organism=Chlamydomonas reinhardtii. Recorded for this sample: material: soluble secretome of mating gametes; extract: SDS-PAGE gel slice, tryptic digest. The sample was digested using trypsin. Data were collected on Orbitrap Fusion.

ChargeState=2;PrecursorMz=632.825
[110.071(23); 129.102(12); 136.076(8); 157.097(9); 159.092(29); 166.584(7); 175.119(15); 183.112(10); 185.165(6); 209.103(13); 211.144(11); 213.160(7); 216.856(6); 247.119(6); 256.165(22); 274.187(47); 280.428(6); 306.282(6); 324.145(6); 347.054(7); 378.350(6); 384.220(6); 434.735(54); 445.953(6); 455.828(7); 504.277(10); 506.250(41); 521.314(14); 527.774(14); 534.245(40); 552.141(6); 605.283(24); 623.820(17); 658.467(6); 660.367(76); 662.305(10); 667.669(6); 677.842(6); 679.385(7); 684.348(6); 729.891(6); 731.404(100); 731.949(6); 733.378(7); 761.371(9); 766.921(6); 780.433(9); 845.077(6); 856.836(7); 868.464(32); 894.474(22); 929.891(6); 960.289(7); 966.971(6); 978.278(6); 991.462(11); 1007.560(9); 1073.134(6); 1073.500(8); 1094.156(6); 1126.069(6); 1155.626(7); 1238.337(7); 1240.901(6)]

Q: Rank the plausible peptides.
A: (pyro)-QVWHAGVTEVR
How sure: almost certain

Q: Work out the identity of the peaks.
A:
110.071 imm(H)
129.102 int. GV-CO
157.097 int. GV
159.092 imm(W)
175.119 y(1)
183.112 a(2)
209.103 int. HA
274.187 y(2)
324.145 int. WH
434.735 y(8)(2+)
504.277 y(4)
506.250 a(4)
527.774 y(9)(2+)
534.245 b(4)
605.283 b(5)
623.820 precursor-H2O(2+)
660.367 y(6)
662.305 b(6)
731.404 y(7)
733.378 a(7)
761.371 b(7)
868.464 y(8)
991.462 b(9)
1073.500 b(10)-NH3